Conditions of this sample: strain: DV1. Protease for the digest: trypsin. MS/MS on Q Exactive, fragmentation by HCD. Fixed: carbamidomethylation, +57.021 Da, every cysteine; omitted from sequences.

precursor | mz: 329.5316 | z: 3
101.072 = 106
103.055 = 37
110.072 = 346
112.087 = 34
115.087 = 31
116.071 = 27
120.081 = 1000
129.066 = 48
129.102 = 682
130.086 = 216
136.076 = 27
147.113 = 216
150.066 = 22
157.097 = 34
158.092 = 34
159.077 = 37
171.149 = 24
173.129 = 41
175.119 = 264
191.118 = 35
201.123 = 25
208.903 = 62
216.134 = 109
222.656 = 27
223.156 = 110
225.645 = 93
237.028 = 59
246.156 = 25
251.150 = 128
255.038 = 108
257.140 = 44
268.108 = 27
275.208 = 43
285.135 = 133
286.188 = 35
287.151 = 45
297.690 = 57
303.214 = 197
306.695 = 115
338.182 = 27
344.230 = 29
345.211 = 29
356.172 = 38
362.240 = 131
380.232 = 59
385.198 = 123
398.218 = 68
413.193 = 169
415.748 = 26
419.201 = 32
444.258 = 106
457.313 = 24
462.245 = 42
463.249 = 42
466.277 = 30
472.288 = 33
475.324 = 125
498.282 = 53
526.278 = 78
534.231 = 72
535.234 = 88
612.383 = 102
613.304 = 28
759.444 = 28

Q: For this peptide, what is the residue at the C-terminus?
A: Lysine, K.

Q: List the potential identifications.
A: VGAFHISKK (99%)

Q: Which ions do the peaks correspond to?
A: 101.07 (internal-GA-28), 110.07 (Imm-H), 120.08 (Imm-F), 129.07 (internal-GA), 129.10 (a2), 130.09 (y1-17), 147.11 (y1), 157.10 (b2), 173.13 (internal-IS-28), 201.12 (internal-IS), 216.13 (internal-SK), 223.16 (internal-HI-28), 251.15 (internal-HI), 257.14 (internal-FH-28), 275.21 (y2), 285.14 (internal-FH), 297.69 (y5-18^2), 306.70 (y5^2), 338.18 (internal-HIS), 344.23 (y3-18), 345.21 (y3-17), 356.17 (internal-AFH), 362.24 (y3), 380.23 (y6^2), 398.22 (internal-FHI), 413.19 (internal-GAFH), 415.75 (y7^2), 444.26 (y8^2), 457.31 (y4-18), 466.28 (internal-HISK), 475.32 (y4), 612.38 (y5), 759.44 (y6)

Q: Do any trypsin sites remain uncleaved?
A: missed=1; after K8.

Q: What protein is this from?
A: Protein virilizer (A0A1I8G339), residues 47 to 55; it is shared, with other genes numbering 10.

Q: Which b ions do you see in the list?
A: b2.

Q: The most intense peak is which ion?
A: The peak at m/z 120.081 belongs to Imm-F, i.e. the immonium ion of phenylalanine.